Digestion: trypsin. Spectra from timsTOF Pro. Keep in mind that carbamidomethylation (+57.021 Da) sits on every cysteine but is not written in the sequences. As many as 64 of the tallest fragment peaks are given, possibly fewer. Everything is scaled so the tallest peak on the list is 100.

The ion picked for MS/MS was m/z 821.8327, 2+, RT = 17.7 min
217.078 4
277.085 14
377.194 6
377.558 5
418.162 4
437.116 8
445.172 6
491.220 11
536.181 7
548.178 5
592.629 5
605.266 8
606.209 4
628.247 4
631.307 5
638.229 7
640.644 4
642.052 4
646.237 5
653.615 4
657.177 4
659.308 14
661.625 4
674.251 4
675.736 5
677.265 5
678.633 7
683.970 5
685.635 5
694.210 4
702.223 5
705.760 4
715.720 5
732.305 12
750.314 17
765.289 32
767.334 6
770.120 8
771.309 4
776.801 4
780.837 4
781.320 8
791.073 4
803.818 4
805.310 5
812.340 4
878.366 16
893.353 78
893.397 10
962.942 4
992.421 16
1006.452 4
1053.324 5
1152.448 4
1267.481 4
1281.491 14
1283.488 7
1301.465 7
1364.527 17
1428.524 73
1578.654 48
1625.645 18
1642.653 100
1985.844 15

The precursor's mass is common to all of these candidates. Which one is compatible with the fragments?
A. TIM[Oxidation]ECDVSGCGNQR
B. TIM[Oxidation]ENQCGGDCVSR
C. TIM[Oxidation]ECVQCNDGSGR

TIM[Oxidation]ECVQCNDGSGR, labeled C.

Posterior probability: 99%
Peak labels:
  1642.653 precursor
  893.353 y8
  1428.524 y12
  765.289 y7
  1364.527 y12-CH4SO
  750.314 b6
  992.421 y9
  878.366 b7
  1281.491 y11
  732.305 b6-H2O
  491.220 b4
  605.266 y6
  437.116 internal M[Oxidation]EC
  536.181 internal M[Oxidation]ECV
  771.309 y13++
  1152.448 b9
  1267.481 b10
  705.760 y12-H2O++